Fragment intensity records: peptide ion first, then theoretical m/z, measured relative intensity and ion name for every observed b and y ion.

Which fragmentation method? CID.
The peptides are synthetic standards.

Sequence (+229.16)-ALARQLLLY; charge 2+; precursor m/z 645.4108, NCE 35
peak_mz 295.165 | int 6 | annotation y2
peak_mz 301.207 | int 6 | annotation b1
peak_mz 321.218 | int 7 | annotation b4++
peak_mz 385.248 | int 8 | annotation b5++
peak_mz 414.291 | int 6 | annotation b2
peak_mz 441.790 | int 19 | annotation b6++
peak_mz 485.328 | int 7 | annotation b3
peak_mz 498.332 | int 80 | annotation b7++
peak_mz 554.874 | int 100 | annotation b8++
peak_mz 769.488 | int 1 | annotation b5
peak_mz 805.493 | int 3 | annotation y6
peak_mz 876.530 | int 8 | annotation y7
peak_mz 882.572 | int 5 | annotation b6
peak_mz 989.614 | int 12 | annotation y8
peak_mz 995.656 | int 19 | annotation b7
peak_mz 1108.740 | int 4 | annotation b8

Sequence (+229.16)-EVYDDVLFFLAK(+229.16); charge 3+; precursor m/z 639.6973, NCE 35
peak_mz 354.236 | int 2 | annotation y4++
peak_mz 359.213 | int 6 | annotation b1
peak_mz 376.276 | int 55 | annotation y1
peak_mz 427.771 | int 2 | annotation y5++
peak_mz 447.313 | int 60 | annotation y2
peak_mz 458.281 | int 4 | annotation b2
peak_mz 484.313 | int 2 | annotation y6++
peak_mz 560.397 | int 17 | annotation y3
peak_mz 591.360 | int 3 | annotation y8++
peak_mz 621.345 | int 16 | annotation b3
peak_mz 648.874 | int 1 | annotation y9++
peak_mz 707.465 | int 9 | annotation y4
peak_mz 736.371 | int 100 | annotation b4
peak_mz 854.534 | int 3 | annotation y5
peak_mz 950.467 | int 2 | annotation b6
peak_mz 1063.551 | int 5 | annotation b7
peak_mz 1210.619 | int 3 | annotation b8

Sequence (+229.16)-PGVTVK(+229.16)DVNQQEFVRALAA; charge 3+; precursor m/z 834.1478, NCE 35
peak_mz 327.223 | int 2 | annotation b1
peak_mz 345.213 | int 2 | annotation y4
peak_mz 384.244 | int 4 | annotation b2
peak_mz 483.313 | int 9 | annotation b3
peak_mz 501.314 | int 8 | annotation y5
peak_mz 520.847 | int 7 | annotation b6++
peak_mz 566.809 | int 2 | annotation y10++
peak_mz 578.361 | int 100 | annotation b7++
peak_mz 584.361 | int 9 | annotation b4
peak_mz 600.383 | int 5 | annotation y6
peak_mz 623.831 | int 1 | annotation y11++
peak_mz 627.895 | int 18 | annotation b8++
peak_mz 673.365 | int 10 | annotation y12++
peak_mz 683.429 | int 5 | annotation b5
peak_mz 684.916 | int 24 | annotation b9++
peak_mz 730.878 | int 3 | annotation y13++
peak_mz 747.451 | int 34 | annotation y7
peak_mz 748.945 | int 22 | annotation b10++
peak_mz 812.975 | int 47 | annotation b11++
peak_mz 876.494 | int 12 | annotation y8
peak_mz 877.496 | int 38 | annotation b12++
peak_mz 909.507 | int 11 | annotation y14++
peak_mz 951.030 | int 14 | annotation b13++
peak_mz 959.041 | int 8 | annotation y15++
peak_mz 1000.565 | int 21 | annotation b14++
peak_mz 1004.552 | int 10 | annotation y9
peak_mz 1009.565 | int 25 | annotation y16++
peak_mz 1040.687 | int 5 | annotation b6
peak_mz 1059.099 | int 5 | annotation y17++
peak_mz 1078.615 | int 8 | annotation b15++
peak_mz 1087.610 | int 11 | annotation y18++
peak_mz 1114.134 | int 4 | annotation b16++
peak_mz 1132.611 | int 10 | annotation y10
peak_mz 1155.714 | int 4 | annotation b7
peak_mz 1170.676 | int 7 | annotation b17++
peak_mz 1246.654 | int 10 | annotation y11
peak_mz 1254.782 | int 2 | annotation b8
peak_mz 1345.722 | int 25 | annotation y12
peak_mz 1368.825 | int 1 | annotation b9
peak_mz 1460.749 | int 4 | annotation y13

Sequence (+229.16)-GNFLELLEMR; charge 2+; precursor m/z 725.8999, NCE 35
peak_mz 287.192 | int 5 | annotation b1
peak_mz 306.159 | int 77 | annotation y2
peak_mz 331.189 | int 2 | annotation y5++
peak_mz 395.710 | int 4 | annotation y6++
peak_mz 401.235 | int 10 | annotation b2
peak_mz 435.202 | int 4 | annotation y3
peak_mz 452.252 | int 9 | annotation y7++
peak_mz 548.303 | int 19 | annotation b3
peak_mz 582.808 | int 1 | annotation y9++
peak_mz 661.387 | int 63 | annotation b4
peak_mz 790.413 | int 81 | annotation y6
peak_mz 903.514 | int 54 | annotation b6
peak_mz 1016.598 | int 34 | annotation b7
peak_mz 1050.565 | int 7 | annotation y8
peak_mz 1145.640 | int 100 | annotation b8
peak_mz 1164.608 | int 6 | annotation y9
peak_mz 1276.681 | int 14 | annotation b9

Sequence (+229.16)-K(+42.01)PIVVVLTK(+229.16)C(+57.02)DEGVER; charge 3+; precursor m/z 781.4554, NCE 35
peak_mz 230.629 | int 5 | annotation y4++
peak_mz 355.244 | int 2 | annotation b4++
peak_mz 400.276 | int 27 | annotation b1
peak_mz 404.778 | int 2 | annotation b5++
peak_mz 460.251 | int 14 | annotation y4
peak_mz 497.328 | int 1 | annotation b2
peak_mz 561.378 | int 1 | annotation b8++
peak_mz 589.294 | int 36 | annotation y5
peak_mz 610.413 | int 5 | annotation b3
peak_mz 611.308 | int 4 | annotation y8++
peak_mz 661.832 | int 3 | annotation y9++
peak_mz 704.321 | int 3 | annotation y6
peak_mz 709.481 | int 10 | annotation b4
peak_mz 718.374 | int 9 | annotation y10++
peak_mz 740.007 | int 8 | annotation b9++
peak_mz 767.908 | int 7 | annotation y11++
peak_mz 808.549 | int 9 | annotation b5
peak_mz 817.443 | int 4 | annotation y12++
peak_mz 820.023 | int 2 | annotation b10++
peak_mz 864.352 | int 6 | annotation y7
peak_mz 866.977 | int 3 | annotation y13++
peak_mz 877.536 | int 69 | annotation b11++
peak_mz 907.618 | int 5 | annotation b6
peak_mz 923.519 | int 2 | annotation y14++
peak_mz 942.057 | int 24 | annotation b12++
peak_mz 970.568 | int 5 | annotation b13++
peak_mz 972.045 | int 100 | annotation y15++
peak_mz 1020.102 | int 7 | annotation b14++
peak_mz 1020.702 | int 6 | annotation b7
peak_mz 1084.624 | int 28 | annotation b15++
peak_mz 1121.750 | int 1 | annotation b8
peak_mz 1221.609 | int 3 | annotation y8
peak_mz 1322.657 | int 4 | annotation y9
peak_mz 1435.741 | int 2 | annotation y10
peak_mz 1534.810 | int 1 | annotation y11

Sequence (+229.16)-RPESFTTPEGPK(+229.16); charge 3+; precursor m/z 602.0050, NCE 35
peak_mz 237.168 | int 6 | annotation y2++
peak_mz 265.679 | int 2 | annotation y3++
peak_mz 306.687 | int 9 | annotation b3++
peak_mz 350.203 | int 3 | annotation b4++
peak_mz 376.276 | int 25 | annotation y1
peak_mz 378.726 | int 40 | annotation y5++
peak_mz 386.271 | int 5 | annotation b1
peak_mz 423.737 | int 7 | annotation b5++
peak_mz 429.250 | int 9 | annotation y6++
peak_mz 473.328 | int 46 | annotation y2
peak_mz 474.261 | int 23 | annotation b6++
peak_mz 479.774 | int 2 | annotation y7++
peak_mz 483.324 | int 2 | annotation b2
peak_mz 524.785 | int 48 | annotation b7++
peak_mz 530.350 | int 100 | annotation y3
peak_mz 573.311 | int 4 | annotation b8++
peak_mz 612.367 | int 2 | annotation b3
peak_mz 637.833 | int 75 | annotation b9++
peak_mz 659.393 | int 25 | annotation y4
peak_mz 661.346 | int 1 | annotation y10++
peak_mz 666.343 | int 39 | annotation b10++
peak_mz 699.399 | int 1 | annotation b4
peak_mz 709.872 | int 2 | annotation y11++
peak_mz 714.870 | int 2 | annotation b11++
peak_mz 756.445 | int 93 | annotation y5
peak_mz 846.467 | int 4 | annotation b5
peak_mz 857.493 | int 6 | annotation y6
peak_mz 947.515 | int 8 | annotation b6
peak_mz 958.541 | int 2 | annotation y7
peak_mz 1048.562 | int 27 | annotation b7
peak_mz 1105.609 | int 1 | annotation y8
peak_mz 1192.641 | int 2 | annotation y9
peak_mz 1274.658 | int 2 | annotation b9
peak_mz 1331.679 | int 2 | annotation b10

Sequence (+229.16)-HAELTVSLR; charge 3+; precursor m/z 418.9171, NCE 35
peak_mz 175.119 | int 7 | annotation y1
peak_mz 184.118 | int 3 | annotation b1++
peak_mz 219.637 | int 8 | annotation b2++
peak_mz 237.655 | int 3 | annotation y4++
peak_mz 284.158 | int 69 | annotation b3++
peak_mz 288.203 | int 28 | annotation y2
peak_mz 340.700 | int 67 | annotation b4++
peak_mz 344.721 | int 11 | annotation y6++
peak_mz 367.229 | int 32 | annotation b1
peak_mz 375.235 | int 100 | annotation y3
peak_mz 391.224 | int 39 | annotation b5++
peak_mz 409.243 | int 5 | annotation y7++
peak_mz 438.266 | int 16 | annotation b2
peak_mz 440.758 | int 7 | annotation b6++
peak_mz 444.761 | int 3 | annotation y8++
peak_mz 474.303 | int 63 | annotation y4
peak_mz 484.274 | int 20 | annotation b7++
peak_mz 540.816 | int 2 | annotation b8++
peak_mz 567.309 | int 45 | annotation b3
peak_mz 575.351 | int 72 | annotation y5
peak_mz 680.393 | int 15 | annotation b4
peak_mz 688.435 | int 31 | annotation y6
peak_mz 781.441 | int 6 | annotation b5
peak_mz 817.478 | int 2 | annotation y7

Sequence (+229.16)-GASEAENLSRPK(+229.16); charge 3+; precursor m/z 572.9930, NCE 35
peak_mz 237.168 | int 3 | annotation y2++
peak_mz 287.192 | int 3 | annotation b1
peak_mz 315.218 | int 3 | annotation y3++
peak_mz 358.229 | int 7 | annotation b2
peak_mz 358.734 | int 2 | annotation y4++
peak_mz 376.276 | int 7 | annotation y1
peak_mz 415.276 | int 3 | annotation y5++
peak_mz 445.261 | int 7 | annotation b3
peak_mz 472.298 | int 71 | annotation y6++
peak_mz 473.328 | int 55 | annotation y2
peak_mz 536.819 | int 100 | annotation y7++
peak_mz 622.825 | int 13 | annotation b10++
peak_mz 629.430 | int 2 | annotation y3
peak_mz 636.859 | int 2 | annotation y9++
peak_mz 645.341 | int 8 | annotation b5
peak_mz 671.352 | int 8 | annotation b11++
peak_mz 680.375 | int 16 | annotation y10++
peak_mz 715.894 | int 4 | annotation y11++
peak_mz 716.462 | int 5 | annotation y4
peak_mz 774.383 | int 30 | annotation b6
peak_mz 829.546 | int 2 | annotation y5
peak_mz 888.426 | int 9 | annotation b7
peak_mz 943.589 | int 1 | annotation y6
peak_mz 1001.510 | int 2 | annotation b8
peak_mz 1088.542 | int 2 | annotation b9